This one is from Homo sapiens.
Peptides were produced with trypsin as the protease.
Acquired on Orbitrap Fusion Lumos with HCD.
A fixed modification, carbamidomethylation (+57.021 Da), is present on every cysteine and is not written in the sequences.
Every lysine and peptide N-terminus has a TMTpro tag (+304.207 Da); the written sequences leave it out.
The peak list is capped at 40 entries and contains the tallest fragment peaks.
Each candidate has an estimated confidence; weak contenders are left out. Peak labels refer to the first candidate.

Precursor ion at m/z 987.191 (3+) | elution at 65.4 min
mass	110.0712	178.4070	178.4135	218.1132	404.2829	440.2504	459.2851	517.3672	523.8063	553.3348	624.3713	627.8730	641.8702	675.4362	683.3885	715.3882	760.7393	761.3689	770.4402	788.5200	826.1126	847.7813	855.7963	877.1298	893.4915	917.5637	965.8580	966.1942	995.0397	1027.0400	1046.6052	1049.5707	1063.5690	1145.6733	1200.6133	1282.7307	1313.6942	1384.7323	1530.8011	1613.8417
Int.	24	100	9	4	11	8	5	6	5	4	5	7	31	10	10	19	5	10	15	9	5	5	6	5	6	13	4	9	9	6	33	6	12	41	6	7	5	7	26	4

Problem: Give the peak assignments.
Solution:
218.11 y2 +AQ
770.44 y8
1530.80 y15
404.28 b1 +V
517.37 b2 +I
675.44 b4 +GT
788.52 b5 +L
917.56 b6 +E
1046.61 b7 +E
1145.67 b8 +V
1282.73 b9 +H
641.87 b9(2+)
715.39 b10(2+) +M(ox)
1027.04 b16(2+)
1613.84 y16-64
965.86 prec-64(3+)
440.25 PGITA internal
553.33 PGITAL internal
110.07 imm(H)
966.19 prec-64(3+) iso1

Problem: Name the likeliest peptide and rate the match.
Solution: VIGTLEEVHM(ox)PQNGINHPGITALAQ
Match confidence: secure
Also possible: none in contention

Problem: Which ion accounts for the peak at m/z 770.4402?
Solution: Peak m/z 770.4402 -> y8: the last 8 residues (PGITALAQ), charge 1+.

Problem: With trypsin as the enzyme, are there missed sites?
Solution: No.

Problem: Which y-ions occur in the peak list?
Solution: y2, y8 and y15.

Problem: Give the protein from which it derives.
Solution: Ran GTPase-activating protein 1 (RANGAP1, P46060), residues 206 to 230.